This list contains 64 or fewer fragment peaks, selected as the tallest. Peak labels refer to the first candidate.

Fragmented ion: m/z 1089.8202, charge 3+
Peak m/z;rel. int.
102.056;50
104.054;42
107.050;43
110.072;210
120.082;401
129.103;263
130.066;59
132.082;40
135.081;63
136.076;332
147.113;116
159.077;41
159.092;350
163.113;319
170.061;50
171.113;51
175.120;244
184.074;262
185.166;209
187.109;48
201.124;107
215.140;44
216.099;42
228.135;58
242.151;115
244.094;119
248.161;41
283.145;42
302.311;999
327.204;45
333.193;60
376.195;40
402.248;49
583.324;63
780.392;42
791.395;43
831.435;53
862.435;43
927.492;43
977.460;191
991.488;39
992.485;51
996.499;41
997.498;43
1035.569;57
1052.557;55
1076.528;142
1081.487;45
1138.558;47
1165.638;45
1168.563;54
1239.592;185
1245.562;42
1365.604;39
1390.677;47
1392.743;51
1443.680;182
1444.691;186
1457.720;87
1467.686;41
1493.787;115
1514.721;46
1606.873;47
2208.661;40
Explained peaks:
147.113: y1 +K
333.193: y2 +W
791.395: y6
862.435: y7 +A
977.460: y8 +D
1076.528: y9 +V
1239.592: y10 +Y
1443.680: y12 +GF
1514.721: y13 +A
129.103: y1-H2O
216.099: int(GTG)
102.056: immonium E
120.082: immonium F
136.076: immonium Y
159.092: immonium W
1444.691: y12 13C
Peptide call: GC(cam)NIKGEEDSWDFGTGAGFYVDATEDLWK
Confidence: high, 90%
Share of listed intensity explained: 37%
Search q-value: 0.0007
Source protein: S-formylglutathione hydrolase (ESD, Q08E20)
Position in protein: 87-115
Neutral mass: 3266.439 Da

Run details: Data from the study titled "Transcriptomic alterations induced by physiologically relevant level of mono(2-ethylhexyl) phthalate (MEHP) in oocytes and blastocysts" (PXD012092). In terms of species, the sample is from Bos taurus. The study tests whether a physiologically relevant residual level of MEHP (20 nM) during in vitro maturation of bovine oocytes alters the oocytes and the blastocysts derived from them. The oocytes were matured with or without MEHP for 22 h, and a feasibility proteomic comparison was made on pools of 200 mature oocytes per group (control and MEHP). The sample: material: in vitro matured oocytes (pool of 200). Cleaved with trypsin. The experiment used Q Exactive as its mass spectrometer.